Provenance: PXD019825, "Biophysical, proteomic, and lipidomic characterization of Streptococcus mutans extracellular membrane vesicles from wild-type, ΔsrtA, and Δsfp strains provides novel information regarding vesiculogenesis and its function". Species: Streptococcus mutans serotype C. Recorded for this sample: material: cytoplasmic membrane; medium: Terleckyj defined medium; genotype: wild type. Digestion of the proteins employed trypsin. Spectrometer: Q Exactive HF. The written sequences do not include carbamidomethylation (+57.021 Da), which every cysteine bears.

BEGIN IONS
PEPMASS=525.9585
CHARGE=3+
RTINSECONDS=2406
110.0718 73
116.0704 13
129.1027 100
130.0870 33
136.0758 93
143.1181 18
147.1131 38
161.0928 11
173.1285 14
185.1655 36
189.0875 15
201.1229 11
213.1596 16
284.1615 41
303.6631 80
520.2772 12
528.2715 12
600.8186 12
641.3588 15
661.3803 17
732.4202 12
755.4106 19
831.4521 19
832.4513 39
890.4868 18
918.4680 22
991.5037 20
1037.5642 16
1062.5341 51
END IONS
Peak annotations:
147.1131,y1 +K
661.3803,y6
732.4202,y7 +A
991.5037,y10 +GSD
1062.5341,y11 +A
189.0875,b2 +TS
129.1027,y1-H2O
130.0870,y1-NH3
284.1615,b3-H2O
161.0928,a2
520.2772,precursor-NH3^3
Matches:
- TSLVIAGSDAGSKLEK (confidence 90%)
Theoretical neutral mass: 1574.8516 Da; Precursor mass error: +1.3 ppm; Share of listed intensity explained: 40%; Bond coverage: 6 of 15; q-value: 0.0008; From protein: DNA ligase (ligA, Q8DT49); Protein positions: 620-635; Precursor neutral mass: 1574.854 Da; Order not fixed by the main ion series: T1-S2, L3-I5, G7-D9, G11-E15